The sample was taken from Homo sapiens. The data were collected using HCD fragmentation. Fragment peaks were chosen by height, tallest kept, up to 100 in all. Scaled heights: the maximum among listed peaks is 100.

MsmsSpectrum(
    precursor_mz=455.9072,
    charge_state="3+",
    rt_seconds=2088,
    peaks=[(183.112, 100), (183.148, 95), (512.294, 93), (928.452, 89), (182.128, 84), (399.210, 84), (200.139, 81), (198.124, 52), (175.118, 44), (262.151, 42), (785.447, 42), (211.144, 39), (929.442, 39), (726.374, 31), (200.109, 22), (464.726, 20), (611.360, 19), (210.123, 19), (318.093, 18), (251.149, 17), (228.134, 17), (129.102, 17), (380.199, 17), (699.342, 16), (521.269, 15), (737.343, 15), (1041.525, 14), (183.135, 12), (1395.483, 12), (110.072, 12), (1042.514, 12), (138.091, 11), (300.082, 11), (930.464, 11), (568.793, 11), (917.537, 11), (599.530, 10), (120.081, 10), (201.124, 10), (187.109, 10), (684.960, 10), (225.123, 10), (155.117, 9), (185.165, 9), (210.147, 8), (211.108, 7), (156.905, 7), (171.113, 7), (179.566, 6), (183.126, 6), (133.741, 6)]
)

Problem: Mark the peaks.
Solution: {"175.118": "y1", "262.151": "y2", "399.210": "y3", "200.109": "y3 2+", "512.294": "y4", "611.360": "y5", "928.452": "y8", "464.726": "y8 2+", "1041.525": "y9", "521.269": "y9 2+", "380.199": "y10 3+", "228.134": "b2", "210.123": "b2-H2O", "211.108": "b2-NH3", "737.343": "b7-H2O", "200.139": "a2", "183.112": "LS-H2O internal", "183.148": "PL-CO internal", "201.124": "LS internal", "211.144": "PL internal", "251.149": "IH internal", "300.082": "SDD-H2O internal", "318.093": "SDD internal", "110.072": "H immonium"}

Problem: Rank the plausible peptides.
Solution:
  QVPLSDDVIHSR [very high, 99%]